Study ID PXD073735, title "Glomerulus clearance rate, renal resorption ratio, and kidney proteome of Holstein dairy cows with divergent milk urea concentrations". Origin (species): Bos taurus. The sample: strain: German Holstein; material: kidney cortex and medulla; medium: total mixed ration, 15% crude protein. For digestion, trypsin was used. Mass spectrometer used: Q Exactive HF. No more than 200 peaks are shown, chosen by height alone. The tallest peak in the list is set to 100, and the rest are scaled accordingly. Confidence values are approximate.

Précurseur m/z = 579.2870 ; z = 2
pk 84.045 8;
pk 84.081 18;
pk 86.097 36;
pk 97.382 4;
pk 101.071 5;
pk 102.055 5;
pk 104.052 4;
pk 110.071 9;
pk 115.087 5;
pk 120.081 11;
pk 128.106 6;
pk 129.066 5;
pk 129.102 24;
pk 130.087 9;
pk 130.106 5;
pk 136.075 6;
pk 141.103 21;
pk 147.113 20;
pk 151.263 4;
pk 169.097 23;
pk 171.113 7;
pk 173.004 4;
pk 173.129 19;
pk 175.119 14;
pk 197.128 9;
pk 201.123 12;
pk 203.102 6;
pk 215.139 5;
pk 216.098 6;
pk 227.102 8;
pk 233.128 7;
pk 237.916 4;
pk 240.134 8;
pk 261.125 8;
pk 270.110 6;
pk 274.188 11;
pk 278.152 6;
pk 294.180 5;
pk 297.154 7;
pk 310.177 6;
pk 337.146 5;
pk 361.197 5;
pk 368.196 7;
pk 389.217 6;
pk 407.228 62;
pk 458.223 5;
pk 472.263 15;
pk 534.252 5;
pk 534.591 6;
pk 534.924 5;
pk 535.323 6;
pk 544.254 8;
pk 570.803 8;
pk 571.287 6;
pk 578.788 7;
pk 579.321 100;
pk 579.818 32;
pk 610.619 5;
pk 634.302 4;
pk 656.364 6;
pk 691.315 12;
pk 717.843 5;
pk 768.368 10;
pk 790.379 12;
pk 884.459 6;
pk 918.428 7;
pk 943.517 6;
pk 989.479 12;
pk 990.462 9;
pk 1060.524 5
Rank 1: PAAGAVGSGEWR
Confidence: 0.99
Calculated mass: 1156.5625 Da | Mass error: -2.7 ppm | Backbone bonds with an ion: 9 of 11 | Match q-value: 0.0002 | Source protein: Ras-interacting protein 1 (RASIP1, E1BDB1) | Protein's organism: Bos taurus
Assigned peaks:
| m/z | ion |
|---|---|
| 84.05 | Imm-E-H2O |
| 102.06 | Imm-E |
| 141.10 | a2 |
| 169.10 | b2 |
| 175.12 | y1 |
| 240.13 | b3 |
| 297.15 | b4 |
| 361.20 | y2 |
| 368.20 | b5 |
| 634.30 | y5 |
| 691.32 | y6 |
| 790.38 | y7 |
| 918.43 | y9 |
| 989.48 | y10 |
| 1060.52 | y11 |